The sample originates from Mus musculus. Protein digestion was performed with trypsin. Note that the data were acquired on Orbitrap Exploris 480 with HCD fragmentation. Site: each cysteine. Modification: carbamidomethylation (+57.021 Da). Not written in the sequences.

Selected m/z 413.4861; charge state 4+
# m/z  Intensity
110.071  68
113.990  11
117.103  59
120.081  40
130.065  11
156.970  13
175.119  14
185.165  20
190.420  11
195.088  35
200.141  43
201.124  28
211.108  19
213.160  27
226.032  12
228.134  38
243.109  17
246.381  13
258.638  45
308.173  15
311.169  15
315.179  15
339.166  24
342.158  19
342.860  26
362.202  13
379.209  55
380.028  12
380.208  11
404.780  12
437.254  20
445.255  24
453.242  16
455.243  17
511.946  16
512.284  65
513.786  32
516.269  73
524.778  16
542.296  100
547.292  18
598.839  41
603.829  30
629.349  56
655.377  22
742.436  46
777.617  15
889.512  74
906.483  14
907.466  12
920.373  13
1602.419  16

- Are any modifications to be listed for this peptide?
  None to report.

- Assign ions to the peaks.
  - y1 +R, 175.119
- y3 +GF, 379.209
- y4 +H, 516.269
- y4²⁺, 258.638
- y5 +I, 629.349
- y5²⁺, 315.179
- y6 +L, 742.436
- y7 +F, 889.512
- y7²⁺, 445.255
- y8²⁺ +H, 513.786
- y8³⁺, 342.860
- y9²⁺ +G, 542.296
- y10²⁺ +L, 598.839
- y11²⁺ +L, 655.377
- y11³⁺, 437.254
- b2 +VQ, 228.134
- b2-NH3, 211.108
- a2, 200.141
- internal GH, 195.088
- internal QN, 243.109
- internal LGH, 308.173
- internal GHF, 342.158
- internal LGHF, 455.243
- H immonium, 110.071
- F immonium, 120.081

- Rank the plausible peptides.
  1. VQNLLGHFLIHGFR [99%]

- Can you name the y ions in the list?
  y1, y3, y4, y5, y6, y7, y8, y9, y10 and y11.